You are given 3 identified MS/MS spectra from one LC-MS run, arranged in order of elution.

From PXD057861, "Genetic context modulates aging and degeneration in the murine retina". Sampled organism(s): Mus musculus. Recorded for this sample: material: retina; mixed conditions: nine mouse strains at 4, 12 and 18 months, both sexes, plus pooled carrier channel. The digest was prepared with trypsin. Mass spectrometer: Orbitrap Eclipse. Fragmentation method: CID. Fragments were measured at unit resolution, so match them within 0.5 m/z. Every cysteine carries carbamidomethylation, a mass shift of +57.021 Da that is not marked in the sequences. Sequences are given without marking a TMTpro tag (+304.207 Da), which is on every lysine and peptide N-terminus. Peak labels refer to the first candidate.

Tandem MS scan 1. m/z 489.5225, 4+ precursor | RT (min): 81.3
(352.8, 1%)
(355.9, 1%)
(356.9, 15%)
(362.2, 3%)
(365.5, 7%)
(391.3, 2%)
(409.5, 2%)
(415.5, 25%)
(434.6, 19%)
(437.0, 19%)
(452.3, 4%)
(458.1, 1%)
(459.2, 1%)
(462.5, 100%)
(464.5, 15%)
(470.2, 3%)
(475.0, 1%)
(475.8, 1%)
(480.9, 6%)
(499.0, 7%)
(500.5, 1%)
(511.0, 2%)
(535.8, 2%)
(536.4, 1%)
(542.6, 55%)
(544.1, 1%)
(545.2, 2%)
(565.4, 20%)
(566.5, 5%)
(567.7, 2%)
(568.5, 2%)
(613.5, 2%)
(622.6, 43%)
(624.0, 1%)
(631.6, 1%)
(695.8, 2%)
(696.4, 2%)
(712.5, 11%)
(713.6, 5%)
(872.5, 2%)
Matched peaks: y4(2+) 434.6, y5(2+) 499.0, y6(2+) 542.6, y7(2+) 622.6, y7(3+) 415.5, y8(3+) 464.5, b1 452.3, b2 565.4, b3 712.5, b3(2+) 356.9, b4(2+) 437.0, y7-H2O(2+) 613.5, b6-H2O(2+) 535.8, b2 M+1 566.5, b3 M+1 713.6
Top candidate: FLFCSEYRPK - 99%
Calculated monoisotopic mass: 1954.0632 Da

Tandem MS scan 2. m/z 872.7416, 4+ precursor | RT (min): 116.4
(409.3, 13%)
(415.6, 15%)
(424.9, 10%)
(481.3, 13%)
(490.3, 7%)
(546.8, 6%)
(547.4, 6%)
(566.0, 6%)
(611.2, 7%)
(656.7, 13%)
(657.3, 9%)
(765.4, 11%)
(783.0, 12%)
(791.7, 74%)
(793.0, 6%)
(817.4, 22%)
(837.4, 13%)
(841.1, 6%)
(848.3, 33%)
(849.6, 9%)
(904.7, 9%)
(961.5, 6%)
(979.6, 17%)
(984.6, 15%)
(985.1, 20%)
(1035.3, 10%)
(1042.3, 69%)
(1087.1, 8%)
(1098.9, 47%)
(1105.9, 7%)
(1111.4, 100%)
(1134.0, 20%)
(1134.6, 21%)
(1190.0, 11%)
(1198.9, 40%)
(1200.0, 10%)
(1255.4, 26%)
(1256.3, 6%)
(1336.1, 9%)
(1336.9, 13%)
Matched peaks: y4 817.4, y4(2+) 409.3, y7(2+) 566.0, y11(2+) 791.7, y13(2+) 904.7, y14(2+) 984.6, y15(2+) 1042.3, y16(2+) 1098.9, y17(2+) 1134.6, y18(2+) 1198.9, y19(2+) 1255.4, y19(3+) 837.4, b6 765.4, b8 979.6, b8(2+) 490.3, b9(2+) 546.8, b10(2+) 611.2, b14(2+) 841.1, b23(2+) 1336.1, b24(3+) 1035.3, y12(2+) or b7-H2O 848.3
Top candidate: GSASGTTLLEALDCILPPTRPTDKPLR - 99%
Calculated monoisotopic mass: 3486.9365 Da
Protein's organism: Mus musculus

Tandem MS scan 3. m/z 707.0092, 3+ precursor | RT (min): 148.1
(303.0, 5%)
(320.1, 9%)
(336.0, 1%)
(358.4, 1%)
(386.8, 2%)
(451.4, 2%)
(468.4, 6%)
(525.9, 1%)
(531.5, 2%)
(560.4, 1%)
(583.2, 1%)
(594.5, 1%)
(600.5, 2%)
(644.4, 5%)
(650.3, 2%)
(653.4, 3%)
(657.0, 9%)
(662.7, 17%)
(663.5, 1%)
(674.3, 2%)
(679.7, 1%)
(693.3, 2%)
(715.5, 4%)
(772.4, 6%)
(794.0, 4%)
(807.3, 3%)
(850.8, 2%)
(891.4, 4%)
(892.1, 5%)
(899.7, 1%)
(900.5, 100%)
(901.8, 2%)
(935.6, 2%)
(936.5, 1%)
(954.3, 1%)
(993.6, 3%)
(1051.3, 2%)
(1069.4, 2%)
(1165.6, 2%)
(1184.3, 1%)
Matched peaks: y2 320.1, y5 693.3, y6 807.3, y7 954.3, b3 644.4, b4 715.5, b5 772.4, b6 935.6, b8 1165.6, b9(2+) 657.0, b11(2+) 794.0, b13(2+) 900.5, b14(2+) 993.6, b13-H2O(2+) 891.4, b6 M+1 936.5
Top candidate: LLLAGYDDFNCNVWD - 90%
Calculated monoisotopic mass: 2118.0053 Da
Protein's organism: Mus musculus